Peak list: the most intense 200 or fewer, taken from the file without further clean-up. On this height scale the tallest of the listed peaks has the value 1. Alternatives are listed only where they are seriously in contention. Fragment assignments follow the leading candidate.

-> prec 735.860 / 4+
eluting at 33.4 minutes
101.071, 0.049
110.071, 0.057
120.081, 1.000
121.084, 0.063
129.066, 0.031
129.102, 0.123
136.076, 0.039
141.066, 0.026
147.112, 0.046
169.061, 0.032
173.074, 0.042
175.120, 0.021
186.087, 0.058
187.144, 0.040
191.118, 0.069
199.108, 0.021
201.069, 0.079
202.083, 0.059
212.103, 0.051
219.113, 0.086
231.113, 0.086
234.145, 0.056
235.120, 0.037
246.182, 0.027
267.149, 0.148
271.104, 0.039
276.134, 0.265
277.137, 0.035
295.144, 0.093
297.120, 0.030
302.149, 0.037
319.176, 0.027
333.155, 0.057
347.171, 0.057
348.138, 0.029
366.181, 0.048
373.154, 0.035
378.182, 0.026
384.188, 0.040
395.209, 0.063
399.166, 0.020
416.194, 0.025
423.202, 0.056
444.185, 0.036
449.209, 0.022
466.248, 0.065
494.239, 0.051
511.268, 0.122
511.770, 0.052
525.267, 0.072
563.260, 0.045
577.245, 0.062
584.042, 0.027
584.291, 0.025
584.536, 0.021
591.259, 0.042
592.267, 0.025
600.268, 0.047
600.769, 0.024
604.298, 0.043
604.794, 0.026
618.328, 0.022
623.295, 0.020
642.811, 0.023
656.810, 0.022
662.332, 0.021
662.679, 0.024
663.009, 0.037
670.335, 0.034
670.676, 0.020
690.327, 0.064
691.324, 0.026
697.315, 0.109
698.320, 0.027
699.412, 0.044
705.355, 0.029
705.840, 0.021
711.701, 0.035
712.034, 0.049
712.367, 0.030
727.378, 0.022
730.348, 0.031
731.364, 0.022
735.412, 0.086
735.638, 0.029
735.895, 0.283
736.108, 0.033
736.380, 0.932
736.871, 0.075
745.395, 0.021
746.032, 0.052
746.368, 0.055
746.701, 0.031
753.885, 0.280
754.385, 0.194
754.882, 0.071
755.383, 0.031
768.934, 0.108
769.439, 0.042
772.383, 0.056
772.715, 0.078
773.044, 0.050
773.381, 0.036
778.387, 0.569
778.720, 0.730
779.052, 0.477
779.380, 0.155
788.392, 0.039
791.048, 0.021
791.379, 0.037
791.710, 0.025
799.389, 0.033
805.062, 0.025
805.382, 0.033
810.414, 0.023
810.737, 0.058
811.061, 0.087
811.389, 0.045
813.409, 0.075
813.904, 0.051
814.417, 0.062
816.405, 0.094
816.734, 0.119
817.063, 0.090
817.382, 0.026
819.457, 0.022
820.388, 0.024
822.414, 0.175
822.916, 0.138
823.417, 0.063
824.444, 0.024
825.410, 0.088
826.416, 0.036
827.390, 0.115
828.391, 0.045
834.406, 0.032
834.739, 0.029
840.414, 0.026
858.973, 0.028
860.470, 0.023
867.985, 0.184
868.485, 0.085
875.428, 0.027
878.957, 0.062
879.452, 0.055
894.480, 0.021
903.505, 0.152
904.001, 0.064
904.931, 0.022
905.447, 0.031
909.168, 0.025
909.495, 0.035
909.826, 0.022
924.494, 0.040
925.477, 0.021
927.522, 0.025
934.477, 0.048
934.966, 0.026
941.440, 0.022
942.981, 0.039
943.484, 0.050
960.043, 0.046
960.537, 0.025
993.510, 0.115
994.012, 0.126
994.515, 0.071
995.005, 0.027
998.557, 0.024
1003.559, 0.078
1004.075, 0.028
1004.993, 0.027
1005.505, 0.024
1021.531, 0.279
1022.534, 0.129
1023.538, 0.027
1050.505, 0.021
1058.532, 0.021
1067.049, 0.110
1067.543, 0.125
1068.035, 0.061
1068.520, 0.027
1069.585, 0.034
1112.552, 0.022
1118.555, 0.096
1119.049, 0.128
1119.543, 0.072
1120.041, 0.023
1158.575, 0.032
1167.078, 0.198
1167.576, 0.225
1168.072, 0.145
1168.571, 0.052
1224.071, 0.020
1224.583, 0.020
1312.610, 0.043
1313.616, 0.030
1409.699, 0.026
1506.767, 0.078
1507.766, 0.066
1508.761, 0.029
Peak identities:
101.07: a2
110.07: imm H
120.08: imm F
121.08: imm F M+1
129.07: b2
129.10: y1-H2O
136.08: imm Y
147.11: y1
173.07: internal PC-CO
186.09: internal AN
191.12: internal AF-CO
199.11: internal PT
201.07: internal PC
212.10: internal NP
219.11: internal AF
234.15: y2
235.12: internal HP
267.15: internal FF-CO
276.13: b3
277.14: b3 M+1
295.14: internal FF
333.16: internal FAN
348.14: internal PCF
366.18: internal AFF
373.15: internal PTC[Propionamide]
395.21: a4
423.20: b4
466.25: a5
494.24: b5
511.27: y9++
511.77: y9++ M+1
525.27: y4
577.25: internal PCFTQ
591.26: b6-NH3
592.27: b6-NH3 M+1
662.68: y17+++
663.01: y17+++ M+1
690.33: internal PCFTQI
691.32: internal PCFTQI M+1
697.32: y6
698.32: y6 M+1
705.36: y12++
711.70: y18+++
712.03: y18+++ M+1
712.37: y18+++ M+2
731.36: parent-H2O++++
746.03: y19+++
746.37: y19+++ M+1
746.70: y19+++ M+2
753.89: y13++
754.39: y13++ M+1
754.88: y13++ M+2
755.38: y13++ M+3
778.39: y20+++
778.72: y20+++ M+1
779.05: y20+++ M+2
779.38: y20+++ M+3
813.41: y14-H2O++
813.90: y14-H2O++ M+1
816.41: y21+++
816.73: y21+++ M+1
817.06: y21+++ M+2
822.41: y14++
822.92: y14++ M+1
823.42: y14++ M+2
825.41: y7
826.42: y7 M+1
878.96: y15++
879.45: y15++ M+1
934.48: y16-NH3++
942.98: y16++
943.48: y16++ M+1
993.51: y17++
994.01: y17++ M+1
994.52: y17++ M+2
1021.53: y9
1022.53: y9 M+1
1023.54: y9 M+2
1058.53: y18-NH3++
1067.05: y18++
1067.54: y18++ M+1
1068.04: y18++ M+2
1118.56: y19++
1119.05: y19++ M+1
1119.54: y19++ M+2
1120.04: y19++ M+3
1158.58: y20-NH3++
1167.08: y20++
1167.58: y20++ M+1
1168.07: y20++ M+2
1168.57: y20++ M+3
1409.70: y12
1506.77: y13
1507.77: y13 M+1
1508.76: y13 M+2
Best candidate: GAFFANPCFTQIHPTC[Propionamide]IPVKGDYQSK (likely)
Measured neutral mass: 2939.411 Da

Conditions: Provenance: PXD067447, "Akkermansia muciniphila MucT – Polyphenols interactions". In terms of species, the sample is from Akkermansia muciniphila ATCC BAA-835. Experimental condition: strain: MucT (ATCC BAA-835); material: cells; medium: basal medium; treatment: vehicle control; time: 21 h. enzyme=trypsin. Fragmentation was carried out by HCD, with Orbitrap Exploris 480 as the instrument.